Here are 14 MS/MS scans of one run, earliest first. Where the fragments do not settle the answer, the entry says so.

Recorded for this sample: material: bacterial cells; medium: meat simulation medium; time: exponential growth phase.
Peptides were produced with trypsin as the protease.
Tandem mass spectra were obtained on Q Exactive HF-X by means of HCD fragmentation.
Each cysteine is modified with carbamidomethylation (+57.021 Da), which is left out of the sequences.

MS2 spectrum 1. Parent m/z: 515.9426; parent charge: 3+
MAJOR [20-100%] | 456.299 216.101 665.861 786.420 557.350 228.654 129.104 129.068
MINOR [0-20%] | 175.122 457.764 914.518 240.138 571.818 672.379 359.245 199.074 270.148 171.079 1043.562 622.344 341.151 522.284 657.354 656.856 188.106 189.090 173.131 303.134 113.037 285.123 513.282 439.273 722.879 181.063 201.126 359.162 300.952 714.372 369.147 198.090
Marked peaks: 456.299 y4 | 216.101 b2 | 665.861 y12 2+ | 786.420 y7 | 557.350 y5 | 228.654 y4 2+ | 175.122 y1 | 457.764 y8 2+ | 914.518 y8 | 571.818 y10 2+ | 672.379 y6 | 359.245 y3 | 199.074 b2-NH3 | 270.148 internal TPA | 171.079 internal ST-H2O | 1043.562 y9 | 622.344 y11 2+ | 522.284 y9 2+ | 657.354 y12-H2O 2+ 13C | 656.856 y12-H2O 2+ | 188.106 a2 | 189.090 internal ST | 173.131 internal TV-CO | 303.134 b3 | 285.123 b3-H2O | 513.282 y9-H2O 2+ | 439.273 y4-NH3 | 722.879 y13 2+ | 201.126 internal TV | 714.372 y13-NH3 2+ | 198.090 b2-H2O
Match: TNSTVEKNDTPAIR
Match probability: 99%
Competing matches: nothing close
Molecular formula: C63H108N20O25
Explained intensity: 84%

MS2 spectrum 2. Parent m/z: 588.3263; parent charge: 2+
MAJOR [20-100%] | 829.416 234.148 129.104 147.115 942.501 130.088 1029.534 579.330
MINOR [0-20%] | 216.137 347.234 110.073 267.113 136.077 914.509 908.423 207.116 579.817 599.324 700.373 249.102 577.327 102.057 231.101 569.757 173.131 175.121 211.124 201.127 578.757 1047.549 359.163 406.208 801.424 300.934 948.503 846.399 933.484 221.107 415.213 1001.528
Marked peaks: 829.416 b7 | 234.148 y2 | 129.104 y1-H2O | 147.115 y1 | 942.501 b8 | 130.088 y1-NH3 | 1029.534 b9 | 216.137 y2-H2O | 347.234 y3 | 914.509 a8 | 579.817 p-NH3 2+ | 599.324 b5 | 700.373 b6 | 577.327 y5 | 102.057 Imm-E | 231.101 internal ET | 173.131 internal IS-CO | 211.124 b2-NH3 | 201.127 internal IS | 406.208 b7-H2O 2+ | 801.424 a7 | 948.503 y8 | 415.213 b7 2+
Match: ARELETEISK
Match probability: 99%
Competing matches: nothing close
Molecular formula: C49H86N14O19
Explained intensity: 75%

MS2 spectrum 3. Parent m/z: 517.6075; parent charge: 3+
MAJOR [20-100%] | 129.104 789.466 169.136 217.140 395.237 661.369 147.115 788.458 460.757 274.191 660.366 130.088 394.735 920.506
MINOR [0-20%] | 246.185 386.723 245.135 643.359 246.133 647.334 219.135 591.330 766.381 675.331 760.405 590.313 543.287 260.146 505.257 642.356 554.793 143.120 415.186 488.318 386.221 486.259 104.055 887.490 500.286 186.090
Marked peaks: 129.104 y1-H2O | 147.115 y1 | 130.088 y1-NH3 | 647.334 y12 2+ | 766.381 y7 | 590.313 y11 2+ | 505.257 y9 2+ | 554.793 y10 2+
Match: SGLNAVDKGQYEAAK
Match probability: 90%
Competing matches: nothing close
Molecular formula: C66H107N19O24
Explained intensity: 23%

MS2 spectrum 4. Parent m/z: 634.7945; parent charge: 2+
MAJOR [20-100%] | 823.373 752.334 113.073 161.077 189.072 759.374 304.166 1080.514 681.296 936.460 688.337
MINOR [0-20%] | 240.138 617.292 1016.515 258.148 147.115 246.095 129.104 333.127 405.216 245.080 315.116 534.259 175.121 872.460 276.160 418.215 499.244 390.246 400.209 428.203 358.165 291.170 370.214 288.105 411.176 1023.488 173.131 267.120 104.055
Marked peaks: 823.373 y8 | 752.334 y7 | 161.077 a2 | 189.072 b2 | 759.374 y8-CH4SO | 1080.514 y11 | 681.296 y6 | 936.460 y9 | 688.337 y7-CH4SO | 240.138 internal GSL-H2O | 1016.515 y11-CH4SO | 258.148 internal GSL | 147.115 y1 | 246.095 b3 | 129.104 y1-H2O | 333.127 b4 | 405.216 y4 | 315.116 b4-H2O | 534.259 y5 | 872.460 y9-CH4SO | 499.244 b6-H2O | 428.203 b5-H2O | 291.170 y3 | 1023.488 y10 | 104.055 Imm-M
Match: GMGSLAAM[Oxidation]ENGSK
Match probability: 99%
Competing matches: nothing close
Molecular formula: C49H85N15O20S2
Explained intensity: 72%

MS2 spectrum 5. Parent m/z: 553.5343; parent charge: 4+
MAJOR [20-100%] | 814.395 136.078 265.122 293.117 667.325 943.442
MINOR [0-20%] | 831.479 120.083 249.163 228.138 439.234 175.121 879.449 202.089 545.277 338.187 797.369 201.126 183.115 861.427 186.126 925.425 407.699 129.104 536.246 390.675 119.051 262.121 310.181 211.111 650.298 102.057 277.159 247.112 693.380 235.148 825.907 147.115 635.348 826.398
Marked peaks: 136.078 Imm-Y | 228.138 b2 | 861.427 y16 2+ | 129.104 y1-H2O | 310.181 y2 | 211.111 b2-NH3 | 102.057 Imm-E | 825.907 y15 2+ | 147.115 y1 | 635.348 y5
Match: LNVYAGTEHPHAAQSPVEYK
Match probability: 90%
Competing matches: nothing close
Molecular formula: C99H147N27O31
Explained intensity: 24%

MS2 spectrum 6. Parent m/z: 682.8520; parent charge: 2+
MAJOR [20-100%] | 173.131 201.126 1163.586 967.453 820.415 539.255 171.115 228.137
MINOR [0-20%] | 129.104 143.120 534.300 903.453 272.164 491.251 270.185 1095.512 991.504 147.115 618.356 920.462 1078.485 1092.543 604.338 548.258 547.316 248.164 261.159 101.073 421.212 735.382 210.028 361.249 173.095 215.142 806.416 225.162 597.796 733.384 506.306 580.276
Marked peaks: 967.453 y9 | 820.415 y8 | 539.255 y10-H2O 2+ | 171.115 b2 | 129.104 y1-H2O | 143.120 a2 | 903.453 y9-CH4SO | 270.185 b3 | 1095.512 y10 | 147.115 y1 | 618.356 y6 | 1078.485 y10-NH3 | 548.258 y10 2+ | 547.316 y5 | 248.164 y2 | 101.073 Imm-Q | 361.249 y3 | 597.796 y11 2+ | 733.384 y7
Match: GLVQM[Oxidation]SDAGELTK
Match probability: 99%
Competing matches: nothing close
Molecular formula: C56H97N15O22S
Explained intensity: 43%
Likely interfering peptide: TVATANAMLTENK, 2+, precursor 682.36. Ions: 201.126 b2 | 261.159 y2 | 272.164 b3 | 491.251 y4 | 604.338 y5 | 735.382 y6 | 806.416 y7 | 920.462 y8 | 991.504 y9 | 1163.586 y11

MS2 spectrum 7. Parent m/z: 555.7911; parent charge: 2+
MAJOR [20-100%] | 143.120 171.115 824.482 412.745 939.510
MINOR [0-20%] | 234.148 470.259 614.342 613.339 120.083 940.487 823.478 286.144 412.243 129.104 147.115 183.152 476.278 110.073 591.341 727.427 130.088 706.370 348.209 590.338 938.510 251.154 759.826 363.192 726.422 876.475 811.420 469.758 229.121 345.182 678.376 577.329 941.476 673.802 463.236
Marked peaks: 143.120 a2 | 171.115 b2 | 120.083 Imm-F | 147.115 y1 | 130.088 y1-NH3 | 811.420 y6
Match: AVEQQNFFK
Match probability: 55%
Competing matches: nothing close

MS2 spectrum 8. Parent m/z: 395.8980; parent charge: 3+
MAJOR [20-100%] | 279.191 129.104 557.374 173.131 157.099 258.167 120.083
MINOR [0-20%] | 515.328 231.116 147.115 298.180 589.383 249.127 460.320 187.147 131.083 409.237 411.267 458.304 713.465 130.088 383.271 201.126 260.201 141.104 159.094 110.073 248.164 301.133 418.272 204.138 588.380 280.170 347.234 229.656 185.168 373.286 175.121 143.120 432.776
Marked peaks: 279.191 y5 2+ | 129.104 y1-H2O | 557.374 y5 | 147.115 y1 | 131.083 a2 | 411.267 internal VPLT | 458.304 y4 | 130.088 y1-NH3 | 110.073 Imm-H | 248.164 y2 | 229.656 y4 2+ | 432.776 y8 2+
Match: SAYHIGVPLTK
Match probability: 98%
Competing matches: nothing close
Molecular formula: C55H88N14O15
Explained intensity: 55%

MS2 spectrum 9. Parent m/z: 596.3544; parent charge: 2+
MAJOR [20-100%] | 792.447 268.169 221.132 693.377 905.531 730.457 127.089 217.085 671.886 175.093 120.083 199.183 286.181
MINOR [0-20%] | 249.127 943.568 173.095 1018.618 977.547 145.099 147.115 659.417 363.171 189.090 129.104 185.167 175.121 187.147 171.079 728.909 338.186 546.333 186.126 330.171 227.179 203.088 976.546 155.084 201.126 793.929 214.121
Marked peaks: 221.132 a2 | 730.457 y7 | 120.083 Imm-F | 249.127 b2 | 943.568 y9 | 147.115 y1 | 659.417 y6 | 363.171 b3 | 129.104 y1-H2O | 546.333 y5
Match: TFNVALASQIK
Match probability: 90%
Competing matches: nothing close
Molecular formula: C54H90N14O16
Explained intensity: 25%
Likely interfering peptide: ATLIVNQLYR, 2+, precursor 595.86. Ions: 173.095 b2 | 175.121 y1 | 286.181 b3 | 338.186 y2 | 693.377 y5 | 792.447 y6 | 905.531 y7 | 1018.618 y8

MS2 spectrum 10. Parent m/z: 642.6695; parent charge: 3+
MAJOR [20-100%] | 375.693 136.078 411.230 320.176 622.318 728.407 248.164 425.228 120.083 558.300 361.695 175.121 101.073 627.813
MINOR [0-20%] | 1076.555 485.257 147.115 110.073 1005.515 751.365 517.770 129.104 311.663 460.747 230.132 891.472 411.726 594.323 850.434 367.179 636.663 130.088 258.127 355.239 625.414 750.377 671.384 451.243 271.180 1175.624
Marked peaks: 136.078 Imm-Y | 411.230 y3 | 728.407 y6 | 248.164 y2 | 120.083 Imm-F | 558.300 y4 | 101.073 Imm-Q | 1076.555 y9 | 147.115 y1 | 110.073 Imm-H | 1005.515 y8 | 751.365 b6 | 129.104 y1-H2O | 891.472 y7 | 850.434 b7 | 367.179 b6-H2O 2+ | 636.663 p-H2O 3+ | 130.088 y1-NH3 | 671.384 y5 | 1175.624 y10
Match: [Gln->pyro-Glu]-QFLNHQVANYGLFYTK
Match probability: 90%
Competing matches: nothing close
Molecular formula: C92H128N22O24
Explained intensity: 48%

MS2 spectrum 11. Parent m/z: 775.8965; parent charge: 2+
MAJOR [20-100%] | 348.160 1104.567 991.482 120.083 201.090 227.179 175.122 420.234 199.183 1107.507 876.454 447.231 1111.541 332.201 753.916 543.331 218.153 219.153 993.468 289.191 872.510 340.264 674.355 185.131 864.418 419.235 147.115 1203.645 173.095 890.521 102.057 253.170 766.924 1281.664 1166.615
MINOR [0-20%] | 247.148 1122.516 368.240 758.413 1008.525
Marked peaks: 348.160 b3 | 1104.567 y10 | 991.482 y9 | 120.083 Imm-F | 201.090 b2 | 175.122 y1 | 876.454 y8 | 447.231 b4 | 219.153 internal FV-CO | 674.355 y6 | 185.131 internal AL | 419.235 a4 | 1203.645 y11 | 173.095 a2 | 102.057 Imm-E | 247.148 internal FV
Match: AEFVIDTTGEALER
Match probability: 99%
Competing matches: nothing close
Molecular formula: C67H107N17O25
Explained intensity: 51%

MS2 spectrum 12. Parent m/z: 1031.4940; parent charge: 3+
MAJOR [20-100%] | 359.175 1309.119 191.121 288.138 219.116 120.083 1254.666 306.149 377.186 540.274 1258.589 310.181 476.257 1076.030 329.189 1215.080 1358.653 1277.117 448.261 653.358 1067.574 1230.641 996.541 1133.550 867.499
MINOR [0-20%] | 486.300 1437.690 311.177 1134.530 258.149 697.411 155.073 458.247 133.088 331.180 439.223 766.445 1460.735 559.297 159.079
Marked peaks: 359.175 b4-H2O | 1309.119 y23 2+ | 191.121 a2 | 288.138 b3-H2O | 219.116 b2 | 120.083 Imm-F | 306.149 b3 | 377.186 b4 | 540.274 y4 | 1258.589 y22 2+ | 310.181 y2 | 476.257 b5 | 1076.030 y19 2+ | 1215.080 y21 2+ | 1358.653 y24 2+ | 1277.117 b24 2+ | 448.261 a5 | 653.358 y5 | 1067.574 y9 | 1230.641 y10 | 996.541 y8 | 1133.550 y20 2+ | 867.499 y7 | 1437.690 y26 2+ | 258.149 internal SAV | 458.247 b5-H2O | 439.223 y3 | 766.445 y6 | 1460.735 y12 | 559.297 b6-H2O | 159.079 internal SA
Match: AFSAVTSYDGAM[Oxidation]TDKATEYAETLLTEYK
Match probability: 99%
Competing matches: nothing close
Molecular formula: C136H206N30O50S
Explained intensity: 84%

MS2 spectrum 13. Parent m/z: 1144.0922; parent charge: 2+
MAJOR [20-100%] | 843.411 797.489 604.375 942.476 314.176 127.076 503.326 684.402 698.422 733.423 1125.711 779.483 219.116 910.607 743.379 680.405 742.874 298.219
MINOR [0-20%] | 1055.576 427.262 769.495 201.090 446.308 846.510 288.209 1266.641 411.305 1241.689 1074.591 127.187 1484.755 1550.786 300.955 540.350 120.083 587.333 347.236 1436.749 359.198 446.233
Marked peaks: 314.176 b3 | 427.262 b4 | 201.090 b2 | 1550.786 y14 | 120.083 Imm-F
Match: AELIFYNGLNLETGNGWFTK
Match probability: 60%
Competing matches: nothing close

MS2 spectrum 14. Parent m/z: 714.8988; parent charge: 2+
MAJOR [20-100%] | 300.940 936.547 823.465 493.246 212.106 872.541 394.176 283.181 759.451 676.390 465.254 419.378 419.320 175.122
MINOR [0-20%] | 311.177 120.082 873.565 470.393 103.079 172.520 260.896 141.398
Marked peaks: 936.547 y7 | 823.465 y6 | 493.246 b5 | 212.106 internal PN | 872.541 y7-CH4SO | 394.176 b4 | 676.390 y5 | 465.254 a5 | 175.122 y1 | 311.177 internal PNV | 120.082 Imm-F
Match: [Gln->pyro-Glu]-QAPNVLFQM[Oxidation]LLR
Match probability: 90%
Competing matches: nothing close
Molecular formula: C65H105N17O17S
Explained intensity: 61%